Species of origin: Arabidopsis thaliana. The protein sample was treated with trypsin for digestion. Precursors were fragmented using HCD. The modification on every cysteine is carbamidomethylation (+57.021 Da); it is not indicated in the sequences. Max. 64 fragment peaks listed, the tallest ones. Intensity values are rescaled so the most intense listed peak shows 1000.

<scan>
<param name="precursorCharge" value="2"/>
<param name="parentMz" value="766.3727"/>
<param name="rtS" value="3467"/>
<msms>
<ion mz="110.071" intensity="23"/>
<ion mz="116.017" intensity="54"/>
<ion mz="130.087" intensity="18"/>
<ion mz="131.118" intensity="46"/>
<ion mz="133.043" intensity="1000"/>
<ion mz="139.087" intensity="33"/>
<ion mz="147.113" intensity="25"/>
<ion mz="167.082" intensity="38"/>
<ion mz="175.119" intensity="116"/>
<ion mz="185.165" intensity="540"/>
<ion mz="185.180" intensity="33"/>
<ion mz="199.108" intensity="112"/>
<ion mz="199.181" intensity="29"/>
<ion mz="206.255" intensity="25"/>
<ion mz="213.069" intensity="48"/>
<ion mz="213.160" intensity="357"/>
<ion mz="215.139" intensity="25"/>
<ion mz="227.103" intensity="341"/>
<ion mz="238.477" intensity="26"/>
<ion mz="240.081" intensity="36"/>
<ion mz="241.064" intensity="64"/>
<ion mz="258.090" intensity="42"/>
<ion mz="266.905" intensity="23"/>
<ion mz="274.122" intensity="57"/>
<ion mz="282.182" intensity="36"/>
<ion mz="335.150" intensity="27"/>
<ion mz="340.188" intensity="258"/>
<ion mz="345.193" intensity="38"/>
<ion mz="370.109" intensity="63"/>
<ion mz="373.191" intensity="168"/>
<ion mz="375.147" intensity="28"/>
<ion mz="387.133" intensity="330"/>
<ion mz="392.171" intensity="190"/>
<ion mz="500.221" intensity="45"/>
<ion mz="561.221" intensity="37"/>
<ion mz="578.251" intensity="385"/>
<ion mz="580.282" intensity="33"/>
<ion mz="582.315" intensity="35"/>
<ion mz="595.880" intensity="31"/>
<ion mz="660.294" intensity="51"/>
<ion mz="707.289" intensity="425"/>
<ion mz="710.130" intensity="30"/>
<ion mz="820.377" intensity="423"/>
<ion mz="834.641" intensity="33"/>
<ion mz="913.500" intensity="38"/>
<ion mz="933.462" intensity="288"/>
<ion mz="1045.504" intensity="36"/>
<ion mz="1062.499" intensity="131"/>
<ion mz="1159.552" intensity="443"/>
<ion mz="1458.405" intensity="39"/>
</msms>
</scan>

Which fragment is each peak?
133.043 imm C(cam), 175.119 y1, 185.165 a2, 199.108 internal PE-CO, 213.160 b2, 227.103 internal PE, 258.090 internal CP, 274.122 internal LC, 335.150 y2, 340.188 internal PEL, 345.193 a3, 373.191 b3, 375.147 y3-NH3, 387.133 internal CPE, 392.171 y3, 500.221 internal LCPE, 561.221 y4-NH3, 578.251 y4, 580.282 y9^2, 582.315 internal PELIE, 660.294 y10^2, 707.289 y5, 820.377 y6, 933.462 y7, 1062.499 y8, 1159.552 y9

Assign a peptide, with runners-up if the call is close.
VLCPELIEWGCR
Reliability: 0.99

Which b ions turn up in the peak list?
b2 and b3.

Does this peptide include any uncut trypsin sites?
No.